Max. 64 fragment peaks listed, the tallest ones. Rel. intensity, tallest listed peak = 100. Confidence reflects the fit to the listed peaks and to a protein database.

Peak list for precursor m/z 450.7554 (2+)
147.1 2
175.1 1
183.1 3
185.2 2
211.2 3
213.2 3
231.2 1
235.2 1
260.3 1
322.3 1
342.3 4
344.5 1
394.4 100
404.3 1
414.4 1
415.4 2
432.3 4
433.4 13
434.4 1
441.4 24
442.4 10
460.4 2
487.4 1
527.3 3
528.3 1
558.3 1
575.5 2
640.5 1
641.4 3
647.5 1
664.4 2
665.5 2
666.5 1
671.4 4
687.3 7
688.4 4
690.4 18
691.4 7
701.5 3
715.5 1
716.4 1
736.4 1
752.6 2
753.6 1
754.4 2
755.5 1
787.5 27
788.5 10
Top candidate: LPDDSLIK
Confidence: 99%
Formula: C40H69N9O14
Precursor error: -0.2 ppm
Bonds covered: 5 of 7
Measured neutral mass: 899.496 Da
Residues whose order the peaks leave open: S5-L6, I7-K8
Interpreted peaks:
y(7)(2+)	394.4
y(7)	787.5
y(6)	690.4
y(7) isotope	788.5
y(6) isotope	691.4
b(2)	211.2
a(2)	183.1
b(6)	641.4
y(5)	575.5
y(4)	460.4

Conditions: Organisms in this study: Bathymodiolus thermophilus and Bathymodiolus azoricus. Conditions of this sample: material: gill tissue. Enzyme: trypsin. Fragment m/z values are accurate only to about 0.5.